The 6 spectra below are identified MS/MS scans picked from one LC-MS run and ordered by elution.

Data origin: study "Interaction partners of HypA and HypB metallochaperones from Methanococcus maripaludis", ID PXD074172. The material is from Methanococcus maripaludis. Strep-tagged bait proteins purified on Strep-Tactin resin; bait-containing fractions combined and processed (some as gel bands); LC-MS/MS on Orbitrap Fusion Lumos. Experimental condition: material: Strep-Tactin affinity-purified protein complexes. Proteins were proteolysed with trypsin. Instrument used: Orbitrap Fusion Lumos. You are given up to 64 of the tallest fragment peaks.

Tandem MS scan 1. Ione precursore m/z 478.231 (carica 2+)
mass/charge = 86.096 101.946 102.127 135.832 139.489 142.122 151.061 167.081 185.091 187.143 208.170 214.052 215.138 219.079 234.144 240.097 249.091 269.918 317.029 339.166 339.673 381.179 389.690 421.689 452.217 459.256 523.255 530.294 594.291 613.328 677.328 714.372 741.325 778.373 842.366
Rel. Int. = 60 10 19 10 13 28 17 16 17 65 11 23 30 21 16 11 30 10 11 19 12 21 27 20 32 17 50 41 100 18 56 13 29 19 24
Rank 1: ITM(ox)AAAM(ox)SK - 99%
PTMs: oxidation on M3 and oxidation on M7
Elemental formula: C38H70N10O14S2
Intensity explained: 72%
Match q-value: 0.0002
Annotated peaks: y2 = 234.14; y3 = 381.18; y4 = 452.22; y5 = 523.26; y6 = 594.29; y7 = 741.33; y8 = 842.37; y8(2+) = 421.69; b2 = 215.14; y5-CH4SO = 459.26; y6-CH4SO = 530.29; y7-CH4SO = 677.33; y8-CH4SO = 778.37; y8-CH4SO(2+) = 389.69; a2 = 187.14; int(M(ox)A) = 219.08; int(TM(ox)) = 249.09; L/I immonium = 86.10

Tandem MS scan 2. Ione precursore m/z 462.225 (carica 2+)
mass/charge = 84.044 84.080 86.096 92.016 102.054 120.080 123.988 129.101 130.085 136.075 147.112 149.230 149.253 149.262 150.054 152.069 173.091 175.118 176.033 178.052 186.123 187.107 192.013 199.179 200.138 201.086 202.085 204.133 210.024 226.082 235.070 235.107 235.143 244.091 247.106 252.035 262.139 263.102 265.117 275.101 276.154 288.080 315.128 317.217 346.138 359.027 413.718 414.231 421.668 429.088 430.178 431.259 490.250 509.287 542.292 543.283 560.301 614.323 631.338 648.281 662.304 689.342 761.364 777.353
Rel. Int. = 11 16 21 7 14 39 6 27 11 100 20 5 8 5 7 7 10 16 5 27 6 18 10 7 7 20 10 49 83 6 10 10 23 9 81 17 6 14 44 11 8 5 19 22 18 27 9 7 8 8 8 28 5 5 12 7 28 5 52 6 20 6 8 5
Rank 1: EYAENLGK - 99%
PTMs: none
Elemental formula: C40H62N10O15
Intensity explained: 52%
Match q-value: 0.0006
Annotated peaks: y1 = 147.11; y2 = 204.13; y3 = 317.22; y4 = 431.26; y5 = 560.30; y6 = 631.34; y1-H2O = 129.10; y1-NH3 = 130.09; y2-H2O = 186.12; y2-NH3 = 187.11; y4-NH3 = 414.23; y5-H2O = 542.29; b2-H2O = 275.10; b3-H2O = 346.14; a1 = 102.05; a2 = 265.12; int(AE-CO) = 173.09; int(AE) = 201.09; int(EN-H2O) = 226.08; int(YA) = 235.11; int(EN) = 244.09; int(AEN) = 315.13; E-H2O immonium = 84.04; K-NH3 immonium = 84.08; L/I immonium = 86.10; Y immonium = 136.08

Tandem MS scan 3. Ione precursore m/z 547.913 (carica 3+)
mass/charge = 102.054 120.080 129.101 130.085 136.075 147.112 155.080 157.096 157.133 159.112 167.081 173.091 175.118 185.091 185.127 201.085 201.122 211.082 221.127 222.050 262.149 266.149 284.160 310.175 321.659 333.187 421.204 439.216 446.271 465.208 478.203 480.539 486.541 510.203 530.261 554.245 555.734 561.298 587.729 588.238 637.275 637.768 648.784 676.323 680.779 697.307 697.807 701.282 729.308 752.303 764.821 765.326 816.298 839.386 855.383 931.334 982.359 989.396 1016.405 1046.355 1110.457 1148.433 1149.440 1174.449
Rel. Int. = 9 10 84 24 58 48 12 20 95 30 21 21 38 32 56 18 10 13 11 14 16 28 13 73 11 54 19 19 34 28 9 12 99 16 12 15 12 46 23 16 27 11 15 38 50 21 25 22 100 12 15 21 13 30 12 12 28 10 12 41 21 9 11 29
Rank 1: IAPSVKDDDM(ox)DEYK - 99%
PTMs: oxidation on M10
Elemental formula: C69H108N16O28S
Intensity explained: 67%
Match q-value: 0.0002
Annotated peaks: y1 = 147.11; y2 = 310.18; y3 = 439.22; y4 = 554.25; y5 = 701.28; y6 = 816.30; y7 = 931.33; y8 = 1046.36; y9 = 1174.45; y9(2+) = 587.73; y11(2+) = 680.78; y12(2+) = 729.31; y12(3+) = 486.54; y13(2+) = 764.82; b2 = 185.13; y1-H2O = 129.10; y1-NH3 = 130.09; y3-H2O = 421.20; y6-CH4SO = 752.30; y8-CH4SO = 982.36; y9-CH4SO = 1110.46; y9-CH4SO(2+) = 555.73; y11-CH4SO(2+) = 648.78; y12-CH4SO(2+) = 697.31; a2 = 157.13; int(PS-CO) = 157.10; int(PS-H2O) = 167.08; int(PS) = 185.09; int(PSV-H2O) = 266.15; int(PSV) = 284.16; E immonium = 102.05; Y immonium = 136.08; y12-CH4SO(2+)+i = 697.81; y13(2+)+i = 765.33

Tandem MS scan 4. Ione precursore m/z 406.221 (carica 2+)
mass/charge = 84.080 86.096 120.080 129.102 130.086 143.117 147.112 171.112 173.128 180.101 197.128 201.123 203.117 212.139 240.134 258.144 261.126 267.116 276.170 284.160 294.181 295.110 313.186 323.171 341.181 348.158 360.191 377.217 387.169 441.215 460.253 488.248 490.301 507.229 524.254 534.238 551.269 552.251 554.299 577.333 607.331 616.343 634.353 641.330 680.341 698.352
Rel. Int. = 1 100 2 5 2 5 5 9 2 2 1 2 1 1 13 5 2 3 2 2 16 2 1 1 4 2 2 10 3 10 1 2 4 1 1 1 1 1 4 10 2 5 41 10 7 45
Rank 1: IGSLM(ox)FK - 99%
PTMs: oxidation on M5
Elemental formula: C37H62N8O10S
Intensity explained: 90%
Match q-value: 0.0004
Annotated peaks: y1 = 147.11; y2 = 294.18; y3 = 441.22; y4 = 554.30; y5 = 641.33; y6 = 698.35; b2 = 171.11; b3 = 258.14; y1-H2O = 129.10; y1-NH3 = 130.09; y2-H2O = 276.17; y3-CH4SO = 377.22; y4-CH4SO = 490.30; y5-CH4SO = 577.33; y6-CH4SO = 634.35; y6-H2O = 680.34; b3-H2O = 240.13; a2 = 143.12; int(SL-CO) = 173.13; int(SL) = 201.12; int(LM(ox)) = 261.13; int(M(ox)F-CO) = 267.12; int(M(ox)F) = 295.11; int(SLM(ox)) = 348.16; K-NH3 immonium = 84.08; L/I immonium = 86.10; F immonium = 120.08

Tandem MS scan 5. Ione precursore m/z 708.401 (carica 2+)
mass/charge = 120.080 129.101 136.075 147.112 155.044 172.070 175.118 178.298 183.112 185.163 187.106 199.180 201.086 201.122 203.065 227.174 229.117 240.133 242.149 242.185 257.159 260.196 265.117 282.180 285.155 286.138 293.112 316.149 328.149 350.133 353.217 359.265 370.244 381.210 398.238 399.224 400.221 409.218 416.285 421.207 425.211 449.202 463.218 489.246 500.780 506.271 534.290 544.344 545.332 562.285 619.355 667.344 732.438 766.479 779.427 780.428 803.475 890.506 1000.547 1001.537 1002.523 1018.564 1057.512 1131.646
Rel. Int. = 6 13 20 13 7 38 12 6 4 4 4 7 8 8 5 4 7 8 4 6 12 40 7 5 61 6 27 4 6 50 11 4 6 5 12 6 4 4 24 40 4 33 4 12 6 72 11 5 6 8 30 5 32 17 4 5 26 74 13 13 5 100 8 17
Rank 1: GNLIQSAIIPSFR - 99%
PTMs: none
Elemental formula: C64H106N18O18
Intensity explained: 57%
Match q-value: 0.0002
Annotated peaks: y1 = 175.12; y3 = 409.22; y4 = 506.27; y5 = 619.36; y6 = 732.44; y7 = 803.48; y8 = 890.51; y9 = 1018.56; y10 = 1131.65; b2 = 172.07; b3 = 285.16; b4 = 398.24; y4-NH3 = 489.25; y9-H2O = 1000.55; y9-NH3 = 1001.54; y9-H2O(2+) = 500.78; b2-NH3 = 155.04; b4-NH3 = 381.21; b7-NH3 = 667.34; b8-NH3 = 780.43; a3 = 257.16; a4 = 370.24; int(LI-CO) = 199.18; int(LI) = 227.17; int(IQ) = 242.15; F immonium = 120.08

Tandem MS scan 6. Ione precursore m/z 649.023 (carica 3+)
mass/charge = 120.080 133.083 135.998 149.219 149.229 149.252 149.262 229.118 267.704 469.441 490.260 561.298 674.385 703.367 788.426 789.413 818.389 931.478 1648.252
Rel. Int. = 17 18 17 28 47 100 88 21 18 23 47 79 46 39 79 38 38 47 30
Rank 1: IIDDFVIDLINIALSDR - 90%
PTMs: none
Elemental formula: C88H145N21O28
Intensity explained: 46%
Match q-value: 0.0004
Annotated peaks: y4 = 490.26; y5 = 561.30; y6 = 674.39; y7 = 788.43; b6 = 703.37; b8 = 931.48; int(ID) = 229.12; F immonium = 120.08